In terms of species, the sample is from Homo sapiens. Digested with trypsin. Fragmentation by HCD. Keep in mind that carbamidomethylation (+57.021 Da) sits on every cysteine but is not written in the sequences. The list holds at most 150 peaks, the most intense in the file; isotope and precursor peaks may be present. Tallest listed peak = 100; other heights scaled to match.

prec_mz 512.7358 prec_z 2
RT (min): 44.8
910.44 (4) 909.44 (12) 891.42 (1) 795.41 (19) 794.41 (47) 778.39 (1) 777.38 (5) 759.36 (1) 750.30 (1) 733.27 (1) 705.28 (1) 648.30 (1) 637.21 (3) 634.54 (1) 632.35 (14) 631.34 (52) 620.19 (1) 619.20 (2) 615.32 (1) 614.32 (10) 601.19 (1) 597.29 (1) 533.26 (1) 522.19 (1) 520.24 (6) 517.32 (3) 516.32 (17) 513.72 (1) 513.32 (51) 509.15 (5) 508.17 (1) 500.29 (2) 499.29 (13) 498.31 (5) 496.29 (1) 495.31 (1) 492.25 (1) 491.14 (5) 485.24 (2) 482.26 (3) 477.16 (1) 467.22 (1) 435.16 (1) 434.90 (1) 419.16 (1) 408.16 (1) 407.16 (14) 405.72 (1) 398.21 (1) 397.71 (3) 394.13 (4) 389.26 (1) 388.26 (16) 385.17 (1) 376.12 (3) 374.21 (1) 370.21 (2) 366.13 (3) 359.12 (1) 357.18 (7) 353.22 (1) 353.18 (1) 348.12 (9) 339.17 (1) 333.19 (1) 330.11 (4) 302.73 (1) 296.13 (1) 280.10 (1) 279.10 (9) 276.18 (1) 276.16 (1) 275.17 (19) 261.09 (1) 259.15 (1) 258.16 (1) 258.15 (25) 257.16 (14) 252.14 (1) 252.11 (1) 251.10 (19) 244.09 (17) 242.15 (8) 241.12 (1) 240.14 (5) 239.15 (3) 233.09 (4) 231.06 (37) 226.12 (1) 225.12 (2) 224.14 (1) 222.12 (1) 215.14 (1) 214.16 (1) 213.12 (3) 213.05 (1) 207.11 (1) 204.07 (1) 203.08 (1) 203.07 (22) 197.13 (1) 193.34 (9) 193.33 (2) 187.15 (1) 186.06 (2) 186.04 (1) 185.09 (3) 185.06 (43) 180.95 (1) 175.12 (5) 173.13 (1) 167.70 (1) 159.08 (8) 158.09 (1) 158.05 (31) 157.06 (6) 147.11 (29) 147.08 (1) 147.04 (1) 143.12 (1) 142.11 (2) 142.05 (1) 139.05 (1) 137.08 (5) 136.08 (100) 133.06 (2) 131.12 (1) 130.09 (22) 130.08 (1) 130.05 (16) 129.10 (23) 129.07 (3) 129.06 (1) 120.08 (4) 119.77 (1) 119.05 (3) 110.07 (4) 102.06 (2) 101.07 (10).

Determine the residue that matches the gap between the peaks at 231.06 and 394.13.
Delta = 163.07; match: tyrosine (Y) (residue mass 163.06).

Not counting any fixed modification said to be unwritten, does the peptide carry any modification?
Yes, deamidation on N1.

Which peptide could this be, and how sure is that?
N(deam)DYDQLQK (prob. 99%)

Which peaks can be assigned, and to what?
imm(Q) at 101.07, y1-H2O at 129.10, y1-NH3 at 130.09, imm(Y) at 136.08, imm(Y) isotope at 137.08, y1 at 147.11, a2 at 203.07, a2 isotope at 204.07, b2-H2O at 213.05, QL-CO internal at 214.16, b2 at 231.06, QL internal at 242.15, DQ internal at 244.09, DY-CO internal at 251.10, DY-CO internal isotope at 252.11, y2-H2O at 257.16, y2-NH3 at 258.15, y2-H2O isotope at 258.16, y2-NH3 isotope at 259.15, y2 at 275.17, y2 isotope at 276.18, DY internal at 279.10, DY internal isotope at 280.10, DQL internal at 357.18, a3 at 366.13, QLQ internal at 370.21, b3-H2O at 376.12, y3 at 388.26, y3 isotope at 389.26, b3 at 394.13, y6(2+) at 397.71, y6(2+) isotope at 398.21, YDQ internal at 407.16, YDQ internal isotope at 408.16, DQLQ internal at 485.24, b4-H2O at 491.14, y4-H2O at 498.31, y4-NH3 at 499.29, y4-NH3 isotope at 500.29, b4 at 509.15, y4 at 516.32, y4 isotope at 517.32, YDQL internal at 520.24, DYDQ internal at 522.19, y5-NH3 at 614.32, y5-NH3 isotope at 615.32, b5-H2O at 619.20, b5-NH3 at 620.19, y5 at 631.34, y5 isotope at 632.35, b5 at 637.21, b6-NH3 at 733.27, b6 at 750.30, y6-NH3 at 777.38, y6-NH3 isotope at 778.39, y6 at 794.41, y6 isotope at 795.41, y7-H2O at 891.42, y7 at 909.44, y7 isotope at 910.44

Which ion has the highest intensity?
The identity of the m/z 136.08 peak is imm(Y): the immonium ion of tyrosine.

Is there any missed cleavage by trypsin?
Zero.

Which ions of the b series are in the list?
b2, b3, b4, b5 and b6.